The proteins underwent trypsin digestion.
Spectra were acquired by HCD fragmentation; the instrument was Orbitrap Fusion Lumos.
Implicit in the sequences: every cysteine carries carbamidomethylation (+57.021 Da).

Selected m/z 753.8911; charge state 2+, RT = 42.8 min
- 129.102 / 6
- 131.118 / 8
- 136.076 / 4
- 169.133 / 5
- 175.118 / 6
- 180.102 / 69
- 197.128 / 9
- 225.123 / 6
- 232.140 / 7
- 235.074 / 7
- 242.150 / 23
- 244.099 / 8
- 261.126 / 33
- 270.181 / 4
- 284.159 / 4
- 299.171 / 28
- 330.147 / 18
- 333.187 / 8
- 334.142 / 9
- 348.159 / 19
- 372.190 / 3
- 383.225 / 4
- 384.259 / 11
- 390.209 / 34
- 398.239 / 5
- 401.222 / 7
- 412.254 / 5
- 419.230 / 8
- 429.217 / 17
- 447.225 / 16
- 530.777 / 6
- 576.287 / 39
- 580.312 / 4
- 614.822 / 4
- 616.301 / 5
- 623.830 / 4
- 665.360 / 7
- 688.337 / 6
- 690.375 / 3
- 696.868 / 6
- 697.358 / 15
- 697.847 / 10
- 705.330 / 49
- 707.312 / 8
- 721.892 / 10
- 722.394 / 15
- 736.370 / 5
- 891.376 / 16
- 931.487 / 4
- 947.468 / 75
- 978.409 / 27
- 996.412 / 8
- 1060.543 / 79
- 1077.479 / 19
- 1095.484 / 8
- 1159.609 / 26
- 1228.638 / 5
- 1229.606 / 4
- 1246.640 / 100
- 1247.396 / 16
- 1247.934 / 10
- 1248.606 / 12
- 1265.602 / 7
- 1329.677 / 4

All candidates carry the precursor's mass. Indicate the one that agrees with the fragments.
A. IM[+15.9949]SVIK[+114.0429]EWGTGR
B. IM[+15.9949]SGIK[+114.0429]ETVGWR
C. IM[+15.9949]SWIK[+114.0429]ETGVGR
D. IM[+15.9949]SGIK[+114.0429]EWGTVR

A = IM[+15.9949]SVIK[+114.0429]EWGTGR.

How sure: high
Explained peaks:
175.118  y1
197.128  b2-CH4SO
232.140  y2
235.074  int(M[+15.9949]S)
261.126  b2
284.159  b3-CH4SO
330.147  b3-H2O
333.187  y3
334.142  int(M[+15.9949]SV)
348.159  b3
383.225  b4-CH4SO
390.209  y4
419.230  a4
429.217  b4-H2O
447.225  b4
530.777  y8++
576.287  y5
580.312  y9++
614.822  y10-H2O++
623.830  y10++
688.337  y11-H2O++
705.330  y6
721.892  precursor-CH4SO++
722.394  precursor-CH4SO++ 13C
931.487  b7
947.468  y7
1060.543  y8
1159.609  y9
1228.638  y10-H2O
1229.606  y10-NH3
1246.640  y10
1329.677  y11-CH4SO